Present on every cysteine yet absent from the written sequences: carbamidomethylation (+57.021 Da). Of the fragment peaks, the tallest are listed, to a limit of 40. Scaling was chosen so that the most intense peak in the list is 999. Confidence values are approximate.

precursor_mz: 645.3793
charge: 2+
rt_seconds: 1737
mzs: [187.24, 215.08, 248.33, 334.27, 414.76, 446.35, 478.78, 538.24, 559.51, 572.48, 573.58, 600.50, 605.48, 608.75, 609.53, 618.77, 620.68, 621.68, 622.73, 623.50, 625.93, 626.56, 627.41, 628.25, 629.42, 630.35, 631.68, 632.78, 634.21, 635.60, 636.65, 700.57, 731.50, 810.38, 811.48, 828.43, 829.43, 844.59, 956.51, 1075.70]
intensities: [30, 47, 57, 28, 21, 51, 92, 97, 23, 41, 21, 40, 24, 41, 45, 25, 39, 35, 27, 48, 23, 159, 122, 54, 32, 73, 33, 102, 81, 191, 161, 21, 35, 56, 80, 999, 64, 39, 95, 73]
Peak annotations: y7 844.59; b4 446.35
Putative IDs:
1. FLGKELVQLDK	weak

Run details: Sample organism: Saccharomyces cerevisiae. The study looks for older proteins that are asymmetrically kept by budding yeast mother cells during division. Cells were synchronized in G1 with alpha-factor mating pheromone, then grown through one cycle while newly made proteins were labelled with a stable isotope amino acid. Mother and daughter cells were then separated and analysed in three datasets, each split into fractions. Conditions of this sample: material: mother cells; treatment: alpha-factor synchronization; time: one cell cycle after G1 release; fraction: fraction 22. Digestion protease: trypsin. Note that the instrument was LTQ Orbitrap. Expect fragment mass errors of up to 0.5 m/z.